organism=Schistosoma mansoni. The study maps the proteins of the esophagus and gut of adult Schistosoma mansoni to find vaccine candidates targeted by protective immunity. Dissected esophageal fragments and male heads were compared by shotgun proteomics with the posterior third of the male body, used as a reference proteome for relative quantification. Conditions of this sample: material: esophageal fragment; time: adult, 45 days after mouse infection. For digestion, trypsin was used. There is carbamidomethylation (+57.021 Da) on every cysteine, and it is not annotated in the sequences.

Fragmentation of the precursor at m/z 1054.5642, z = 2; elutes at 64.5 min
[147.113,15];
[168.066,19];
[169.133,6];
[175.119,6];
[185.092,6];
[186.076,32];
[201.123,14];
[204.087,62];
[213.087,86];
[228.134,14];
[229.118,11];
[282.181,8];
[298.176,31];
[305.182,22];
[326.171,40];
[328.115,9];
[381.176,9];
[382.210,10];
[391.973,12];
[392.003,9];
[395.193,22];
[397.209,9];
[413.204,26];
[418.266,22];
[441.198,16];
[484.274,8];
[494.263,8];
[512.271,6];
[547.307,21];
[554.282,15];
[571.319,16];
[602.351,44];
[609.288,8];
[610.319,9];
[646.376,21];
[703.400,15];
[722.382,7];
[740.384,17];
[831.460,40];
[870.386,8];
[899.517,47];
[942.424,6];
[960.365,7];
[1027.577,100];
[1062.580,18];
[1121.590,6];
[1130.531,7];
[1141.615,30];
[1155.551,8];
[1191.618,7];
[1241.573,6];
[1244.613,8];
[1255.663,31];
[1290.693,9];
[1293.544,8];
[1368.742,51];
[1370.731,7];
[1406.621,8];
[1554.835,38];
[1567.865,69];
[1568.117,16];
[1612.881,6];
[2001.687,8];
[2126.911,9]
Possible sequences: {"LDPDISVLNNPVGQVEIGTK": "99%"}
Elemental formula: C92H154N24O32
From protein: Putative 4.1 G protein (A0A3Q0KRX1)
Residues: 1062-1081
Neutral mass: 2107.114 Da
Order not fixed by the main ion series: L1-D2, S6-V7, P11-V12, G13-Q14, G18-T19
Peak identities:
[147.113,15] "y1";
[168.066,19] "n/a";
[169.133,6] "n/a";
[175.119,6] "n/a";
[185.092,6] "int(DP-CO)";
[186.076,32] "n/a";
[201.123,14] "a2";
[204.087,62] "n/a";
[213.087,86] "int(DP)";
[228.134,14] "int(LN)";
[229.118,11] "b2";
[282.181,8] "n/a";
[298.176,31] "a3";
[305.182,22] "y3";
[326.171,40] "b3";
[328.115,9] "int(DPD)";
[381.176,9] "n/a";
[382.210,10] "int(PVGQ)";
[391.973,12] "n/a";
[392.003,9] "n/a";
[395.193,22] "n/a";
[397.209,9] "n/a";
[413.204,26] "a4";
[418.266,22] "y4";
[441.198,16] "b4";
[484.274,8] "n/a";
[494.263,8] "n/a";
[512.271,6] "int(PDISV)";
[547.307,21] "y5";
[554.282,15] "b5";
[571.319,16] "y11 2+";
[602.351,44] "n/a";
[609.288,8] "n/a";
[610.319,9] "int(PVGQVE)";
[646.376,21] "y6";
[703.400,15] "n/a";
[722.382,7] "n/a";
[740.384,17] "b7";
[831.460,40] "y8";
[870.386,8] "n/a";
[899.517,47] "n/a";
[942.424,6] "n/a";
[960.365,7] "n/a";
[1027.577,100] "y10";
[1062.580,18] "n/a";
[1121.590,6] "n/a";
[1130.531,7] "n/a";
[1141.615,30] "y11";
[1155.551,8] "n/a";
[1191.618,7] "n/a";
[1241.573,6] "n/a";
[1244.613,8] "n/a";
[1255.663,31] "y12";
[1290.693,9] "n/a";
[1293.544,8] "n/a";
[1368.742,51] "y13";
[1370.731,7] "n/a";
[1406.621,8] "n/a";
[1554.835,38] "y15";
[1567.865,69] "n/a";
[1568.117,16] "n/a";
[1612.881,6] "n/a";
[2001.687,8] "n/a";
[2126.911,9] "n/a"